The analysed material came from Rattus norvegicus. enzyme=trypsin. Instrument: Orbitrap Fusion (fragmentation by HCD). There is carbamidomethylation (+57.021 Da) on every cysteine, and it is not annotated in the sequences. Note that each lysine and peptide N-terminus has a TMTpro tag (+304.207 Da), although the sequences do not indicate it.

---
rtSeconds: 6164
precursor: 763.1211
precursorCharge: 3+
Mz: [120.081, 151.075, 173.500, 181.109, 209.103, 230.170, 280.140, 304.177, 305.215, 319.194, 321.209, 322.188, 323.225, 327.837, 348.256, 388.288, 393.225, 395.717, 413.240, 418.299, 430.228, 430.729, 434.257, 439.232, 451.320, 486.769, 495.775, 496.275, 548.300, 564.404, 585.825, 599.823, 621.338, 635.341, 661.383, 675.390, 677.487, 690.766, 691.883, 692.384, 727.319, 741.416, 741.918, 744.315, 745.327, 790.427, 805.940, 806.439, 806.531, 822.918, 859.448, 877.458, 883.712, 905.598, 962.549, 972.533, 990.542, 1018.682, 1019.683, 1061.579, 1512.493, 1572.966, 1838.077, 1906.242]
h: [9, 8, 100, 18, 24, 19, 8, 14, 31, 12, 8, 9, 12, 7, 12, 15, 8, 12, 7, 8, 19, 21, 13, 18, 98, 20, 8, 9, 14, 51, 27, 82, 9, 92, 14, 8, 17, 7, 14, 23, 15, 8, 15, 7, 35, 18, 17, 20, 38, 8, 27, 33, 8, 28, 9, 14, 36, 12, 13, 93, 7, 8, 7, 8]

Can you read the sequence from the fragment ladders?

The precursor ion (m/z 763.1211, charge 3+) has a neutral mass of 2286.341 Da.

Series: y; read from: C-terminus; start: water plus a proton (19.018):
y1 451.320: +432.302 = K(+304.21)
y2 564.404: +113.084 = L/I
y3 677.487: +113.083 = L/I
y4 806.531: +129.044 = E
y5 905.598: +99.067 = V
y6 1018.682: +113.084 = L/I
The gap from the last y ion to the whole peptide (MH+) is 1268.67, which corresponds to an unread stretch

b series, reading in from the N-terminus, initial value a proton (1.007):
b1 434.257: +433.250 = E with the terminal +304.21
b2 548.300: +114.043 = N
b3 661.383: +113.083 = L/I
b4 790.427: +129.044 = E
b5 877.458: +87.031 = S
b6 990.542: +113.084 = L/I
b7 1061.579: +71.037 = A

Joining the ladders at b 1061.579 and y 1018.682: 208.10 = a gap that may be A + H (this step gives no order)

What the steps support is ENLESLA(208.10 Da)LVELLK; they leave the rest open. L is written for L/I.

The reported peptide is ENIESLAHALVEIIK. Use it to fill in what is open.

208.10 Da is HA, whose residues add up to 208.096.
Calculated mass 2286.344 Da; observed 2286.341 Da.

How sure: 0.99
Annotation:
mz,ion
451.320,y1
564.404,y2
677.487,y3
806.531,y4
905.598,y5
1018.682,y6
434.257,b1
548.300,b2
661.383,b3
790.427,b4
877.458,b5
990.542,b6
1061.579,b7
599.823,b8(2+)
635.341,b9(2+)
691.883,b10(2+)
741.416,b11(2+)
805.940,b12(2+)
859.448,b5-H2O
972.533,b6-H2O
962.549,a6
181.109,int AH-CO
209.103,int AH
280.140,int AHA
322.188,int LAH
393.225,int LAHA
413.240,int ALVE
305.215,cleaved tag
692.384,b10(2+) 13C
806.439,b12(2+) 13C
1019.683,y6 13C